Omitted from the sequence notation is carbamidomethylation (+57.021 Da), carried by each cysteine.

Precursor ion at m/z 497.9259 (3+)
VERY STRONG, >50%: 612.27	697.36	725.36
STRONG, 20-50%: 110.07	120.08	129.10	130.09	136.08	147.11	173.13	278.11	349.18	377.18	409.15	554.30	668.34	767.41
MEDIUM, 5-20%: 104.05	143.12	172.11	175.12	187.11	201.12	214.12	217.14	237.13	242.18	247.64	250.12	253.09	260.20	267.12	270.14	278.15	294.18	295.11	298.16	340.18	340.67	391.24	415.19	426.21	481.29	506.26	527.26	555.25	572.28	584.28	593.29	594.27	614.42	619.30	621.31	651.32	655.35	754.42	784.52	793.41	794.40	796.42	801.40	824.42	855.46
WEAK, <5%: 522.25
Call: GPRDEGIVNYMIK
Confidence: secure, 99%
PTMs: none; Formula: C65H106N18O20S; Monoisotopic mass: 1490.7551 Da; Explained intensity: 66%; Bonds covered: 9 of 12; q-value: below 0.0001; Organism: Mytilus edulis; Residues the ladder does not order: G1-D4
Peak labels:
147.11	y1
260.20	y2
391.24	y3
554.30	y4
668.34	y5
767.41	y6
426.21	b4
555.25	b5
612.27	b6
725.36	b7
824.42	b8
129.10	y1-H2O
130.09	y1-NH3
242.18	y2-H2O
651.32	y5-NH3
527.26	a5
584.28	a6
697.36	a7
796.42	a8
214.12	int(VN)
250.12	int(NY-CO)
267.12	int(YM-CO)
278.11	int(NY)
295.11	int(YM)
377.18	int(VNY)
409.15	int(NYM)
104.05	imm(M)
136.08	imm(Y)

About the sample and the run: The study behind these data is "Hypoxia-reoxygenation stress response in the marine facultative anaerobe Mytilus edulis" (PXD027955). Origin (species): Mytilus edulis. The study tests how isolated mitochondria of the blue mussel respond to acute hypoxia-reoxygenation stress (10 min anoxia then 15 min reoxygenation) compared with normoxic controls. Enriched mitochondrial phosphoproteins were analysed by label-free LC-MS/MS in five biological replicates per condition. For digestion, trypsin was used. Spectra from Q Exactive.